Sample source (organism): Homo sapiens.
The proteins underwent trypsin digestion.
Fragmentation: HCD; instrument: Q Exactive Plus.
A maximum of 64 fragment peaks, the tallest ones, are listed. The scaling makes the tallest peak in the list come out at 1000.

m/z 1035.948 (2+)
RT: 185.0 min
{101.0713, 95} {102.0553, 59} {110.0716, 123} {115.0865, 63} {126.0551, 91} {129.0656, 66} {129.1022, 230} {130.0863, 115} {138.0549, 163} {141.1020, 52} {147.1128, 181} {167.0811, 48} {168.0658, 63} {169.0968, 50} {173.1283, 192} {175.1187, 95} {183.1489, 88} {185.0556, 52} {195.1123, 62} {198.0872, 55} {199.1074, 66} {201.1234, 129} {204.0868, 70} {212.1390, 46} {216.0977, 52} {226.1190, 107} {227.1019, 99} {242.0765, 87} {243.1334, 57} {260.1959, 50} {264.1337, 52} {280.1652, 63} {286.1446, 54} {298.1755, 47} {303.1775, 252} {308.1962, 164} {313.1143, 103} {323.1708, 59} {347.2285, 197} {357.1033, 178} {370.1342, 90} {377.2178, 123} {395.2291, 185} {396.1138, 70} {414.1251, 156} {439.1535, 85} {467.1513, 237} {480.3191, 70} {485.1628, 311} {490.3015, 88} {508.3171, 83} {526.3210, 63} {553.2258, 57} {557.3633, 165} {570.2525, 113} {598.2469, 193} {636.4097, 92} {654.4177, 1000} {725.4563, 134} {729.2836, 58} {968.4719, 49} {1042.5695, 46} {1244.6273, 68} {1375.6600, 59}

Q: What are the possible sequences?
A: AGS(ph)DGDIMDSSTEAPPISIK
Estimated probability: 99%

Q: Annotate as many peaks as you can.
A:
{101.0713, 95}[a2] {102.0553, 59}[imm(E)] {110.0716, 123}[none] {115.0865, 63}[none] {126.0551, 91}[none] {129.0656, 66}[b2] {129.1022, 230}[y1-H2O] {130.0863, 115}[y1-NH3] {138.0549, 163}[none] {141.1020, 52}[int(AP-CO)] {147.1128, 181}[y1] {167.0811, 48}[none] {168.0658, 63}[none] {169.0968, 50}[int(AP)] {173.1283, 192}[int(IS-CO)] {175.1187, 95}[none] {183.1489, 88}[none] {185.0556, 52}[none] {195.1123, 62}[int(PP)] {198.0872, 55}[b3-H3PO4] {199.1074, 66}[none] {201.1234, 129}[int(IS)] {204.0868, 70}[none] {212.1390, 46}[none] {216.0977, 52}[none] {226.1190, 107}[none] {227.1019, 99}[none] {242.0765, 87}[none] {243.1334, 57}[none] {260.1959, 50}[y2] {264.1337, 52}[none] {280.1652, 63}[int(PIS-H2O)] {286.1446, 54}[none] {298.1755, 47}[int(PIS)] {303.1775, 252}[none] {308.1962, 164}[int(PPI)] {313.1143, 103}[b4-H3PO4] {323.1708, 59}[none] {347.2285, 197}[y3] {357.1033, 178}[none] {370.1342, 90}[b5-H3PO4] {377.2178, 123}[none] {395.2291, 185}[int(PPIS)] {396.1138, 70}[none] {414.1251, 156}[none] {439.1535, 85}[none] {467.1513, 237}[none] {480.3191, 70}[none] {485.1628, 311}[b6-H3PO4] {490.3015, 88}[none] {508.3171, 83}[none] {526.3210, 63}[none] {553.2258, 57}[none] {557.3633, 165}[y5] {570.2525, 113}[none] {598.2469, 193}[b7-H3PO4] {636.4097, 92}[y6-H2O] {654.4177, 1000}[y6] {725.4563, 134}[y7] {729.2836, 58}[b8-H3PO4] {968.4719, 49}[none] {1042.5695, 46}[y10] {1244.6273, 68}[y12] {1375.6600, 59}[y13]

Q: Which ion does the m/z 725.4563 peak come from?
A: m/z 725.4563: y7, the last 7 residues (APPISIK), charge 1+.

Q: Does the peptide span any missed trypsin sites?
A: None were missed.

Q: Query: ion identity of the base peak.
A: You are looking at y6 at m/z 654.4177, which corresponds to the last 6 residues (PPISIK), charge 1+.